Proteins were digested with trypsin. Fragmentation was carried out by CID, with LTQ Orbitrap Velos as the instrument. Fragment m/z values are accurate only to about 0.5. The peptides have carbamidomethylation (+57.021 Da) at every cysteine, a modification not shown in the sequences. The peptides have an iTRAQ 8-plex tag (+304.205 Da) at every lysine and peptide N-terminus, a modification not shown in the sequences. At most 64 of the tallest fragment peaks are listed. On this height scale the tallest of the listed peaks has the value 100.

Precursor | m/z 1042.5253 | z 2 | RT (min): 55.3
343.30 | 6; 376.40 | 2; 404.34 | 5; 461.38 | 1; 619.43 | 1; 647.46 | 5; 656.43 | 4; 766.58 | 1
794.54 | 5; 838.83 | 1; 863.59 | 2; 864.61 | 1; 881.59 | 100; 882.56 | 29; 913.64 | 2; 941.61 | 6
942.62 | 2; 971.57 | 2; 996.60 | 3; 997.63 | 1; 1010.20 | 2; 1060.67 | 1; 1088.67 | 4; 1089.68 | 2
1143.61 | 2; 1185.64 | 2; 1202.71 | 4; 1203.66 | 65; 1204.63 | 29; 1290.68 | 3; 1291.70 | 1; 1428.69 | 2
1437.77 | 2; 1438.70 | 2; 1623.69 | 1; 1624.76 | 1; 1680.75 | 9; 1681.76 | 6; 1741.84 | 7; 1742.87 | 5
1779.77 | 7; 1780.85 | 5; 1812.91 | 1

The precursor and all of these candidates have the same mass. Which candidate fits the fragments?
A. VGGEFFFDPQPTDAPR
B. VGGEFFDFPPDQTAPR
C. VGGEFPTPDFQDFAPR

Pick A, VGGEFFFDPQPTDAPR. Series b and y, matched ions: 19 for A, 15 for B and 13 for C.

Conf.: very strong, 99%
Marked peaks:
- 343.30: y(3)
- 376.40: a(1)
- 404.34: b(1)
- 461.38: b(2)
- 647.46: b(4)
- 656.43: y(6)
- 794.54: b(5)
- 881.59: y(8)
- 882.56: y(8) M+1
- 941.61: b(6)
- 942.62: b(6) M+1
- 996.60: y(9)
- 997.63: y(9) M+1
- 1088.67: b(7)
- 1089.68: b(7) M+1
- 1143.61: y(10)
- 1185.64: b(8)-H2O
- 1203.66: b(8)
- 1204.63: b(8) M+1
- 1290.68: y(11)
- 1291.70: y(11) M+1
- 1428.69: b(10)
- 1437.77: y(12)
- 1438.70: y(12) M+1
- 1680.75: y(15)
- 1681.76: y(15) M+1
- 1741.84: b(13)
- 1742.87: b(13) M+1